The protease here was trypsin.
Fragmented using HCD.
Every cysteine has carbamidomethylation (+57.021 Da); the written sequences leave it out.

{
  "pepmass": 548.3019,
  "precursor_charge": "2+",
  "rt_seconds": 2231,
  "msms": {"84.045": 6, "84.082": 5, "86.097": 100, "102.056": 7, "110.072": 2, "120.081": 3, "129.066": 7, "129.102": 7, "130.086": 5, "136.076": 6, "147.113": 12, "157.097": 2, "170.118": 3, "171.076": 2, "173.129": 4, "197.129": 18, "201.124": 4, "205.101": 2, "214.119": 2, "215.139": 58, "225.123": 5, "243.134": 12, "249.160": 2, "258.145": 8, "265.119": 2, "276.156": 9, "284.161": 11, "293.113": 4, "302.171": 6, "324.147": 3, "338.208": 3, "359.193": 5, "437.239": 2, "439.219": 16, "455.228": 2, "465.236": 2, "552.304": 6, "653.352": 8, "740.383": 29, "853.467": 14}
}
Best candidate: EIISTLYEK (confidence 99%)
Monoisotopic mass: 1094.5859 Da
Error: +3.0 ppm
Share of listed intensity explained: 86%
Bonds covered: 7 of 8
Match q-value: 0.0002
Neutral mass: 1094.589 Da
What each peak is: 147.113: y1, 276.156: y2, 439.219: y3, 552.304: y4, 653.352: y5, 740.383: y6, 853.467: y7, 243.134: b2, 129.102: y1-H2O, 130.086: y1-NH3, 258.145: y2-H2O, 225.123: b2-H2O, 338.208: b3-H2O, 102.056: a1, 215.139: a2, 173.129: int IS-CO, 201.124: int IS, 265.119: int YE-CO, 284.161: int IST-H2O, 293.113: int YE, 302.171: int IST, 465.236: int STLY, 84.045: Imm-E-H2O, 84.082: Imm-K-NH3, 86.097: Imm-L/I, 136.076: Imm-Y